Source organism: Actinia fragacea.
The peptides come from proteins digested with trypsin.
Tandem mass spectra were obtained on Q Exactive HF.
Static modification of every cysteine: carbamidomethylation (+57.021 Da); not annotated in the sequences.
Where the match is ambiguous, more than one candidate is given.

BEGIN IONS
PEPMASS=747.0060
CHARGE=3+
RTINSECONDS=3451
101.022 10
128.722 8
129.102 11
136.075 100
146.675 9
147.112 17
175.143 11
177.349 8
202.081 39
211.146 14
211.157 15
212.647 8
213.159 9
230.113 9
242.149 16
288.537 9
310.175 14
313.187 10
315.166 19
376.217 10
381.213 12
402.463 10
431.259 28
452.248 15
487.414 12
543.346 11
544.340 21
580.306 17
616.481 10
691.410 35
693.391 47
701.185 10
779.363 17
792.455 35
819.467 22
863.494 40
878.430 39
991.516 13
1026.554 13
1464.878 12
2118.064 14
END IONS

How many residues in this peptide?
20 residues long.

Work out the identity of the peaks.
147.112 y1 +K, 310.175 y2 +Y, 381.213 y3 +A, 452.248 y4 +A, 580.306 y5 +Q, 693.391 y6 +L, 792.455 y7 +V, 863.494 y8 +A, 1026.554 y9 +Y, 202.081 b2 +SN, 315.166 b3 +I, 129.102 y1-H2O, 213.159 internal-VL, 242.149 internal-LQ, 313.187 internal-LQA, 136.075 immonium Y

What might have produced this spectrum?
SNIEDYDDSSSYAVLQAAYK (0.99)

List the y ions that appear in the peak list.
y1, y2, y3, y4, y5, y6, y7, y8 and y9.

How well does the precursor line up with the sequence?
Error in ppm: -0.1 (calculated m/z 747.0061).